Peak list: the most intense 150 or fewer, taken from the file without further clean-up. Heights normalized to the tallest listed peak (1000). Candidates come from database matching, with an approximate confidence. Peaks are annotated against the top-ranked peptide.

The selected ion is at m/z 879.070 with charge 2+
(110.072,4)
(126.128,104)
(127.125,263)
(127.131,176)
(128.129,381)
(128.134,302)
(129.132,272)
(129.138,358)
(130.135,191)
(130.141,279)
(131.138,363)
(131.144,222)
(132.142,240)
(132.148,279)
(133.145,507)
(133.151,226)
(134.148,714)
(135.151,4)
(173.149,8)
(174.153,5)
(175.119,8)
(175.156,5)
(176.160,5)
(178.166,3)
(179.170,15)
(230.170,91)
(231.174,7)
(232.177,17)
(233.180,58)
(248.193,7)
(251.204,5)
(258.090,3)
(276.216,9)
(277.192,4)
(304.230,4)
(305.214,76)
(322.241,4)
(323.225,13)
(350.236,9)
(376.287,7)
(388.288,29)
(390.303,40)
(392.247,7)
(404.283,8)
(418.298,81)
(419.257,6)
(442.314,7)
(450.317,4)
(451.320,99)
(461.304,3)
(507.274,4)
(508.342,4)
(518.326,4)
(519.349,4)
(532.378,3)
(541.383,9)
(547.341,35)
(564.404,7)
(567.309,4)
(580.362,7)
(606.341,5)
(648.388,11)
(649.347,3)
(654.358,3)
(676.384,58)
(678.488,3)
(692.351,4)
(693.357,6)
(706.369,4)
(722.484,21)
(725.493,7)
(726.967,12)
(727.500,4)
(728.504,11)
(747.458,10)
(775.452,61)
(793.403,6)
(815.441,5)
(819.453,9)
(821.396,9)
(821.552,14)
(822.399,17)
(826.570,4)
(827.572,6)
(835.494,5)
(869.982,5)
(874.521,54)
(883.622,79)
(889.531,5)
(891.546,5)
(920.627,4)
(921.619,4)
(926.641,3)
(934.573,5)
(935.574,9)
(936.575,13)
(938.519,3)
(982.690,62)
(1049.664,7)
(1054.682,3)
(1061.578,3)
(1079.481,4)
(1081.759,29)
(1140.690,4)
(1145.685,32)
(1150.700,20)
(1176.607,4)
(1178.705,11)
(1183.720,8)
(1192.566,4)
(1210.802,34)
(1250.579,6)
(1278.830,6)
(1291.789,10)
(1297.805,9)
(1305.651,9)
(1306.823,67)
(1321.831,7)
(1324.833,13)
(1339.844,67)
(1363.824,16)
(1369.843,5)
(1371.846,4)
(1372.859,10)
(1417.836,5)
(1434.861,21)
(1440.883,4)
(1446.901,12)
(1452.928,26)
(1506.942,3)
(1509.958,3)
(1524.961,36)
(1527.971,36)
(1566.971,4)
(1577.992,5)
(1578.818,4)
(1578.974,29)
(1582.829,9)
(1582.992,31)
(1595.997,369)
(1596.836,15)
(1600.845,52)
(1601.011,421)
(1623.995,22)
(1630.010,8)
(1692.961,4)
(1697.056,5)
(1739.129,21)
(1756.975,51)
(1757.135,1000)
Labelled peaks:
1757.135,p
134.148,reporter
133.145,reporter
128.129,reporter
131.138,reporter
129.138,reporter
128.134,reporter
130.141,reporter
132.148,reporter
129.132,reporter
127.125,reporter
132.142,reporter
133.151,reporter
131.144,reporter
130.135,reporter
127.131,reporter
126.128,reporter
451.320,y1
418.298,b1
883.622,y2
305.214,cleaved tag
1306.823,b6
1339.844,y6
982.690,y3
775.452,b4
676.384,b3
874.521,b5
390.303,a1
547.341,b2
1210.802,y5
1081.759,y4
648.388,a3
747.458,a4
541.383,y4^2+
1321.831,y6-H2O
1278.830,a6
135.151,reporter
519.349,a2
Candidates:
  (+304.21)-IEEVVK(+304.21)K(+304.21) | about even, 50%
  (+304.21)-LEEVVK(+304.21)K(+304.21) | about even, 50%

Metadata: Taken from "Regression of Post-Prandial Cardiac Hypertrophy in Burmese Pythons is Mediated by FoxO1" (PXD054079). This sample is of Python bivittatus origin. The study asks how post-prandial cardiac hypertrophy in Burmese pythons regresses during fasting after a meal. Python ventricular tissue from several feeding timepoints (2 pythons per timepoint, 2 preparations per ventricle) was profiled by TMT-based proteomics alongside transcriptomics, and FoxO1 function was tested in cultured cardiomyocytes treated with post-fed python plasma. Experimental condition: material: heart ventricle tissue; mixed: pooled feeding timepoints (TMT multiplex). Enzymatic digestion was performed using trypsin. Measured on Q Exactive HF-X. Peaks come from MaxQuant's processed lists, in which most multiply charged fragments are given as 1+.